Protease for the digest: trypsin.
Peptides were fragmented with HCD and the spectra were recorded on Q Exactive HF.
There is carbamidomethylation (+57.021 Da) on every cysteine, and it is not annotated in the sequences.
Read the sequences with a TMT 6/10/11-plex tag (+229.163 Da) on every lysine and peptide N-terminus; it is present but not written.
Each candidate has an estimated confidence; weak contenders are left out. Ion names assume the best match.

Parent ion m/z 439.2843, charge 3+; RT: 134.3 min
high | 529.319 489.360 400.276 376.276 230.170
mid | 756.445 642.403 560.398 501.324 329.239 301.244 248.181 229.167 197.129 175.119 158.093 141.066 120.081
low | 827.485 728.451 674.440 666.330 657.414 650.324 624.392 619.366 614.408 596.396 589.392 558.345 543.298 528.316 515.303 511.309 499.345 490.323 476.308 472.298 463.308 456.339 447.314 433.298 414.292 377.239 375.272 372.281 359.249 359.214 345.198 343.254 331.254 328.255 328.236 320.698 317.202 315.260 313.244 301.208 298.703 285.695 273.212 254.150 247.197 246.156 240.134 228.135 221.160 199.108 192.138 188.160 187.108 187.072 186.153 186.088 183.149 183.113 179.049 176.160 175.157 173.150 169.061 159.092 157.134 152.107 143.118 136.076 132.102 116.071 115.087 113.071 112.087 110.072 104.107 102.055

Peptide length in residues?
Number of residues: 8.

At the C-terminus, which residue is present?
Lysine [K].

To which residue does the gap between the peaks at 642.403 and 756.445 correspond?
Subtraction gives 114.042, which matches the residue mass of asparagine (N) (114.043).

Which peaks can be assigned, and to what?
376.276 -> y1 +K; 489.360 -> y2 +L; 560.398 -> y3 +A; 674.440 -> y4 +N; 329.239 -> b1 +V; 400.276 -> b2 +A; 529.319 -> b3 +E; 642.403 -> b4 +L; 756.445 -> b5 +N; 827.485 -> b6 +A; 359.249 -> y1-17; 657.414 -> y4-17; 511.309 -> b3-18; 624.392 -> b4-18; 301.244 -> a1; 372.281 -> a2; 501.324 -> a3; 614.408 -> a4; 728.451 -> a5; 158.093 -> int NA-28; 186.088 -> int NA; 228.135 -> int LN; 102.055 -> Imm-E; 230.170 -> whole tag

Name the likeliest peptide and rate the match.
VAELNALK (0.99)